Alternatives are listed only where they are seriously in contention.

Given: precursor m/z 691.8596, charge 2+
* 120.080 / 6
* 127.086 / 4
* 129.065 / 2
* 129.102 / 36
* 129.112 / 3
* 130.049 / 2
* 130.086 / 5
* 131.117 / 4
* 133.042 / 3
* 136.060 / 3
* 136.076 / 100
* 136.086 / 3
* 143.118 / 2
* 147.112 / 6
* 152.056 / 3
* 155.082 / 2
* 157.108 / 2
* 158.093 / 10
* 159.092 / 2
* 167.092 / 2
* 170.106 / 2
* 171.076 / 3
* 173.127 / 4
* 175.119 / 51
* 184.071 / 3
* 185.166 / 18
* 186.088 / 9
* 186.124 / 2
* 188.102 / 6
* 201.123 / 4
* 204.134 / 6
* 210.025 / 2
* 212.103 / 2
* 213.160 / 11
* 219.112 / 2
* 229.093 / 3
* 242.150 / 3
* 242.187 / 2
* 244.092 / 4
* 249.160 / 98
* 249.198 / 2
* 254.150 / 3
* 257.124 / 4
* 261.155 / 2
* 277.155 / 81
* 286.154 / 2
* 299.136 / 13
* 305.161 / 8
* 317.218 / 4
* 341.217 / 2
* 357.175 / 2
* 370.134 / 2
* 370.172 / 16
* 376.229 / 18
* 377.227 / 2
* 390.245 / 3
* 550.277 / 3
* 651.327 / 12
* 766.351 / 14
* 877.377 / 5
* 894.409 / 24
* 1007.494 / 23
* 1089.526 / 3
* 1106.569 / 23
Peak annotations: 175.119 is y1+, 390.245 is y3+, 550.277 is y4+, 651.327 is y5+, 766.351 is y6+, 894.409 is y7+, 1007.494 is y8+, 1106.569 is y9+, 277.155 is b2+, 376.229 is b3+, 157.108 is y1-H2O+, 158.093 is y1-NH3+, 877.377 is y7-NH3+, 1089.526 is y9-NH3+, 249.160 is a2+, 185.166 is internal IV-CO, 213.160 is internal IV, 242.150 is internal LQ, 244.092 is internal QD, 341.217 is internal VLQ, 357.175 is internal LQD, 133.042 is immonium C(cam), 136.076 is immonium Y
Possible identities:
#1 YIVLQDTC[Carbamidomethyl]SKR (prob. 99%)
PTMs: carbamidomethylation on C8 | Error: +1.6 ppm | Matched intensity: 73% | Bond coverage: 8 of 10 | Source protein: Collagen alpha-2(V) chain (COL5A2, P05997) | Order not fixed by the main ion series: Y1-I2, S9-K10

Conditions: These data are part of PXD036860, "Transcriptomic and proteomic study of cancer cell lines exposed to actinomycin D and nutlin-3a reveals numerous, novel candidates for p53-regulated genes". The material is from Homo sapiens. The study searches for new candidate p53-regulated genes using cancer cell lines exposed to p53-activating agents. For proteomics, A549 cells were left untreated or treated with actinomycin D plus nutlin-3a, and both cell lysates and conditioned serum-free medium (secretome) were analysed by label-free LC-MS/MS in triplicate. Recorded for this sample: strain: A549; time: 48 h; medium: DMEM + 10% FBS 24 h, then serum-free DMEM 24 h. Peptides were produced with trypsin as the protease. MS/MS on Q Exactive, fragmentation by HCD.